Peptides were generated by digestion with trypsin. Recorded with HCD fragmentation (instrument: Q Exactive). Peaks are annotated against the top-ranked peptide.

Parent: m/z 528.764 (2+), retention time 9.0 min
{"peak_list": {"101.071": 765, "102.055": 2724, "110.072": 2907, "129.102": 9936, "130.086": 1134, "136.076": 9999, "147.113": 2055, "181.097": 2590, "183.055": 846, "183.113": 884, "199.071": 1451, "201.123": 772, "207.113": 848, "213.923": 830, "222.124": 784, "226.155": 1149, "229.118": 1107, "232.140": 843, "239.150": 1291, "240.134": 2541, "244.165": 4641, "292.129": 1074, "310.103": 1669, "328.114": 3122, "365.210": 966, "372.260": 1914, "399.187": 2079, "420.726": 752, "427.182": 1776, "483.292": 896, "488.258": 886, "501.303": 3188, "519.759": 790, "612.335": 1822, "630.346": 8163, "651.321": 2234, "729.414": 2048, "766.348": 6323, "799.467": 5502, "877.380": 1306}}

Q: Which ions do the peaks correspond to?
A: imm(Q) at 101.071, imm(E) at 102.055, y1-H2O at 129.102, y1-NH3 at 130.086, y1 at 147.113, b2 at 199.071, y2-H2O at 226.155, y2 at 244.165, b3-H2O at 310.103, b3 at 328.114, y6^2 at 365.210, y3 at 372.260, a4 at 399.187, y7-H2O^2 at 420.726, b4 at 427.182, y4-H2O at 483.292, y4 at 501.303, parent-H2O^2 at 519.759, y5-H2O at 612.335, y5 at 630.346, y6 at 729.414

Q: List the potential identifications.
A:
1. [-17.0265]-QSEVEEKPK - 0.99